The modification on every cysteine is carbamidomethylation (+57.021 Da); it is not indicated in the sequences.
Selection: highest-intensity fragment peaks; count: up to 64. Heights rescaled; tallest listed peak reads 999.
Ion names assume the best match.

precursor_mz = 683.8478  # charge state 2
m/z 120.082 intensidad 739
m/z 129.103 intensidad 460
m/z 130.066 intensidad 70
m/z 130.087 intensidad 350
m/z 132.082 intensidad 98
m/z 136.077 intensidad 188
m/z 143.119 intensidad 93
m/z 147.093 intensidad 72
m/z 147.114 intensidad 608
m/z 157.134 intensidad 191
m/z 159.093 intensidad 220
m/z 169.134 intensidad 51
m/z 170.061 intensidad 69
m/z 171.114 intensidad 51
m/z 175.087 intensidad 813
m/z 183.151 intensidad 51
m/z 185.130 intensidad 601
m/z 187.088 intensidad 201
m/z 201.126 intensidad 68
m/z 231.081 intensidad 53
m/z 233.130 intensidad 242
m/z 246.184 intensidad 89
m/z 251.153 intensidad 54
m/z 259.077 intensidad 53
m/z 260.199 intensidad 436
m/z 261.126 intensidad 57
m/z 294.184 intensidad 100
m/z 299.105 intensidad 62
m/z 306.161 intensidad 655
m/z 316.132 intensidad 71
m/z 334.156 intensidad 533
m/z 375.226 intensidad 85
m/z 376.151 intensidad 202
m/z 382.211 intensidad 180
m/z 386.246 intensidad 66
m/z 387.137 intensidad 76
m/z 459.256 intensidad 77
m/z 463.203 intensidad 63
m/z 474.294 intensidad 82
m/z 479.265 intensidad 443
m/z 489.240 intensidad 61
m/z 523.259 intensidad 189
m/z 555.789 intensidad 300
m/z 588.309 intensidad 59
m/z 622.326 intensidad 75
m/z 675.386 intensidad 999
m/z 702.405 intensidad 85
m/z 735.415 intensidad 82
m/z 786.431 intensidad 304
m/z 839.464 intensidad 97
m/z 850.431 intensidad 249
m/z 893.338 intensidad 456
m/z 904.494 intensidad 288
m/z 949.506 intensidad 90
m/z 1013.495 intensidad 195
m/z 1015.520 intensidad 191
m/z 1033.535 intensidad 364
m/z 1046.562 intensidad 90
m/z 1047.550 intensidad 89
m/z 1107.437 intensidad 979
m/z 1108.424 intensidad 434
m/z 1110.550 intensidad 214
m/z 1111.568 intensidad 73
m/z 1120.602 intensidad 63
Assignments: 120.08: F immonium | 129.10: y1-H2O | 130.09: y1-NH3 | 147.11: y1 | 159.09: W immonium | 294.18: y2 | 306.16: a2 | 334.16: b2 | 382.21: int(QPVG) | 463.20: b3 | 479.27: y4 | 675.39: y6 | 786.43: y7-NH3 | 904.49: y8 | 1015.52: y9-H2O | 1033.54: y9
Leading candidate: FWETQPVGQFK (firm, 99%)
Mods: none
Formula: C66H91N15O17
Calculated monoisotopic mass: 1365.6717 Da
Precursor mass error: +6.8 ppm
Backbone bonds with an ion: 6 of 10
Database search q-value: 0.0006
Source protein: Glycylpeptide N-tetradecanoyltransferase 1 (NMT1, Q9LTR9)
Position in protein: 50-60
Measured neutral mass: 1365.681 Da
Order not fixed by the main ion series: F1-W2, T4-Q5, P6-V7, G8-Q9

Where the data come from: The sample material stems from Arabidopsis thaliana. Soluble proteins from ground 6 DAS seedlings in HEPES buffer, short SDS-PAGE, in-gel trypsin digestion; nanoLC on a 40 cm C18 column, 60 min gradient, Q Exactive HF DDA (top 30). Sample conditions: strain: Col-0; genotype: wild type; material: seedlings (cotyledons); treatment: lincomycin; time: 6 days after sowing; extract: soluble protein fraction. Protease: trypsin.